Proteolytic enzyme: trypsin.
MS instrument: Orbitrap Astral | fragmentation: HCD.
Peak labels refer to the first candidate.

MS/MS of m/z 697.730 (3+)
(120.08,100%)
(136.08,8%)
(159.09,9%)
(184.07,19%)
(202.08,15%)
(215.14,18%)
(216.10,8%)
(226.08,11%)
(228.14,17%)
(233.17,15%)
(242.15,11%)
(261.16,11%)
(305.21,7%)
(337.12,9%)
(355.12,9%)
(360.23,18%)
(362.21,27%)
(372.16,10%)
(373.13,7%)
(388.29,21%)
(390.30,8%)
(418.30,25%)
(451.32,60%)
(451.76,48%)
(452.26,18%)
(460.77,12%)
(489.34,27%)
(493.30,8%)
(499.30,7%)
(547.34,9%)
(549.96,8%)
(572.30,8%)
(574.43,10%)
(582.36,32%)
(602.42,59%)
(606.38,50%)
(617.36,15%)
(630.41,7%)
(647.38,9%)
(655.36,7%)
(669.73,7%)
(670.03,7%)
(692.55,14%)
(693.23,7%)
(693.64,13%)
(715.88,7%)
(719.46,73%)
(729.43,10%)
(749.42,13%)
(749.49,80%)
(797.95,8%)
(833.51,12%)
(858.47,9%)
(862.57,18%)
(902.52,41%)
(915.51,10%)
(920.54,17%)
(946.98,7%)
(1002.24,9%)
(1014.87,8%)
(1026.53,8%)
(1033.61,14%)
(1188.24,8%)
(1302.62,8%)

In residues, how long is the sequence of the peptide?
12 residues in total.

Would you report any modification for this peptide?
Yes, namely a TMTpro tag on the N-terminus and a TMTpro tag on K12.

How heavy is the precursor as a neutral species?
Using (m/z − 1.00728) × 3, the mass is 2090.168 Da.

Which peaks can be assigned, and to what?
451.32 y1 +K[+304.2071] | 582.36 y2 +M | 729.43 y3 +F | 858.47 y4 +E | 418.30 b1 +[+304.2071]-I | 489.34 b2 +A | 602.42 b3 +L | 749.49 b4 +F | 862.57 b5 +L | 574.43 a3 | 355.12 NEE-H2O internal | 373.13 NEE internal | 120.08 imm(F) | 305.21 tag ion

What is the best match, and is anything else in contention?
[+304.2071]-IALFLQNEEFMK[+304.2071] (prob. 0.99)

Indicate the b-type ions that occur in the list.
b1, b2, b3, b4 and b5.